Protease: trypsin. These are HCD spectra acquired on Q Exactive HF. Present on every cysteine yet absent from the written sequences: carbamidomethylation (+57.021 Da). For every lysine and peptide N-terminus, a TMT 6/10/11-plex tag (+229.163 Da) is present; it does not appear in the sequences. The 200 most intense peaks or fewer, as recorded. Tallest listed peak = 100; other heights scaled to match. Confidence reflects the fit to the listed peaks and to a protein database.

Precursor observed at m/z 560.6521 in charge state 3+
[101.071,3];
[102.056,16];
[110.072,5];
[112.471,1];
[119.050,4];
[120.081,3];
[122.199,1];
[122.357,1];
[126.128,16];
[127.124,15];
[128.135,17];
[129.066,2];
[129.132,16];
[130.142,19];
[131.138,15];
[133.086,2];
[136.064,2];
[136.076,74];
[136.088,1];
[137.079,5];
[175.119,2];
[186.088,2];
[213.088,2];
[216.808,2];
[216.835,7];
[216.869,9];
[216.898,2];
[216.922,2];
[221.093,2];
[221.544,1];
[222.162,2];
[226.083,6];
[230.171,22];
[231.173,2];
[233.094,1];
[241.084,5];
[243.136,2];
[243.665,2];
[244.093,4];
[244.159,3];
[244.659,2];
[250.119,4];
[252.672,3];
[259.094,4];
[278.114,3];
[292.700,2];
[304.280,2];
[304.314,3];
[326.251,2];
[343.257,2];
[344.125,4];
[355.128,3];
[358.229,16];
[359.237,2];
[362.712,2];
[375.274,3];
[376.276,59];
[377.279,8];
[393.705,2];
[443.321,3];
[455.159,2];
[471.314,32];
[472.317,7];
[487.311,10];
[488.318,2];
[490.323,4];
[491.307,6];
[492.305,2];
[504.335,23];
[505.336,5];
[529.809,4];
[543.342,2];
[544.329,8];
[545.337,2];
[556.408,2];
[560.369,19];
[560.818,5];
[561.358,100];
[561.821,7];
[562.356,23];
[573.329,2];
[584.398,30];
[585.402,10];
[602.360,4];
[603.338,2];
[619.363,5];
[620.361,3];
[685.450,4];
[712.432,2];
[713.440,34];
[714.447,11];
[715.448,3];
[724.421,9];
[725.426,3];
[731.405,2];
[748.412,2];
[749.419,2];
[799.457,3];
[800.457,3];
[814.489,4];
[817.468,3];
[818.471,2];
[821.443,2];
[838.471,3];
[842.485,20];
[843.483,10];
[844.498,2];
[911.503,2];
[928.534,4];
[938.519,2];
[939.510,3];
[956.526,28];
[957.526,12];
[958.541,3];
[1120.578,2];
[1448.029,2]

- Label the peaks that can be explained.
  376.276 -> y1 +K; 504.335 -> y2 +Q; 252.672 -> y2^2+; 724.421 -> y4 +YG; 362.712 -> y4^2+; 838.471 -> y5 +N; 358.229 -> b1 +Q; 471.314 -> b2 +I; 584.398 -> b3 +L; 713.440 -> b4 +E; 842.485 -> b5 +E; 956.526 -> b6 +N; 487.311 -> y2-17; 244.159 -> y2-17^2+; 543.342 -> y3-18; 544.329 -> y3-17; 821.443 -> y5-17; 938.519 -> b6-18; 443.321 -> a2; 556.408 -> a3; 685.450 -> a4; 814.489 -> a5; 928.534 -> a6; 186.088 -> int(GQ); 221.093 -> int(YG); 226.083 -> int(EN-18); 241.084 -> int(EE-18); 243.136 -> int(LE); 244.093 -> int(EN); 250.119 -> int(NY-28); 259.094 -> int(EE); 278.114 -> int(NY); 101.071 -> imm. Q; 102.056 -> imm. E; 136.076 -> imm. Y; 230.171 -> whole tag; 126.128 -> tag reporter; 127.124 -> tag reporter; 128.135 -> tag reporter; 129.132 -> tag reporter; 130.142 -> tag reporter; 131.138 -> tag reporter; 137.079 -> imm. Y iso1; 231.173 -> whole tag iso1; 244.659 -> y2-17^2+ iso1; 377.279 -> y1 iso1; 472.317 -> b2 iso1; 488.318 -> y2-17 iso1; 505.336 -> y2 iso1; 545.337 -> y3-17 iso1; 585.402 -> b3 iso1; 714.447 -> b4 iso1; 715.448 -> b4 iso2; 725.426 -> y4 iso1; 843.483 -> b5 iso1; 957.526 -> b6 iso1

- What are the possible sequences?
  QILEENYGQK (prob. 99%)

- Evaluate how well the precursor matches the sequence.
  Error in ppm: +2.9 (calculated m/z 560.6505).

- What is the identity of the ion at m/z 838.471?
  The peak at m/z 838.471 is the ion y5, which here means the last 5 residues (NYGQK), charge 1+.